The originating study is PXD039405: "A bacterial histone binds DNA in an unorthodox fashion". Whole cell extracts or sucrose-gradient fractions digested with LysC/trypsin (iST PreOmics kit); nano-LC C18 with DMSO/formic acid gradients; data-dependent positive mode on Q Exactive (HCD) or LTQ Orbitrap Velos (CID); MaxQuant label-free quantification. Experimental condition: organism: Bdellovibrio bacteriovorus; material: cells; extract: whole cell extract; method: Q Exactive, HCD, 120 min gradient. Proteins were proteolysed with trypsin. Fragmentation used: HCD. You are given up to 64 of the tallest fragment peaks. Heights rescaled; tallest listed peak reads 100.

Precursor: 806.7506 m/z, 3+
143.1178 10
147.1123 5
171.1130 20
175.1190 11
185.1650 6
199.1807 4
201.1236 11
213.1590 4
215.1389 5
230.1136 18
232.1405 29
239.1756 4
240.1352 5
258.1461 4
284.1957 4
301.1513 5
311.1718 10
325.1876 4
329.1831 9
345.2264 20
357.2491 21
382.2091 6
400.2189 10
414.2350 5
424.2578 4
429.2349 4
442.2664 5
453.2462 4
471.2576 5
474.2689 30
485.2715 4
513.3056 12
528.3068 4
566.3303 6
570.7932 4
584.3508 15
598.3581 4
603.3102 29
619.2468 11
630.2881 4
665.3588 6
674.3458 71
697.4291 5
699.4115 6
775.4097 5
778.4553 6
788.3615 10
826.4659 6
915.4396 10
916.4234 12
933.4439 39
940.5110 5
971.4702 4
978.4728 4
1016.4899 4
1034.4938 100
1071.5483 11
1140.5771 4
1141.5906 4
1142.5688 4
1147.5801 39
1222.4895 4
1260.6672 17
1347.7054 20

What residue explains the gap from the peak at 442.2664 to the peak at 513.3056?
The peaks are 71.0392 apart, matching alanine (A) with residue mass 71.0371.

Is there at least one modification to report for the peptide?
None to report.

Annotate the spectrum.
  175.1190 y1
  232.1405 y2
  345.2264 y3
  474.2689 y4
  603.3102 y5
  674.3458 y6
  933.4439 y8
  1034.4938 y9
  1147.5801 y10
  1260.6672 y11
  1347.7054 y12
  171.1130 b2
  284.1957 b3
  442.2664 b5
  513.3056 b6
  584.3508 b7
  697.4291 b8
  826.4659 b9
  940.5110 b10
  1071.5483 b11
  788.3615 y7-NH3
  915.4396 y8-H2O
  916.4234 y8-NH3
  1016.4899 y9-H2O
  424.2578 b5-H2O
  566.3303 b7-H2O
  1140.5771 b12-H2O
  143.1178 a2
  201.1236 internal IS
  215.1389 internal IT
  230.1136 internal TQ
  301.1513 internal SAAA
  1141.5906 b12-H2O M+1

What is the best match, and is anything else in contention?
1) VAISAAALENMSLITQMAEEIGR (prob. 0.99)

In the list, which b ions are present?
b2, b3, b5, b6, b7, b8, b9, b10 and b11.

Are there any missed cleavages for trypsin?
No.

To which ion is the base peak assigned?
m/z 1034.4938 corresponds to y9, i.e. the last 9 residues (TQMAEEIGR), charge 1+.

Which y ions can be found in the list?
y1, y2, y3, y4, y5, y6, y8, y9, y10, y11 and y12.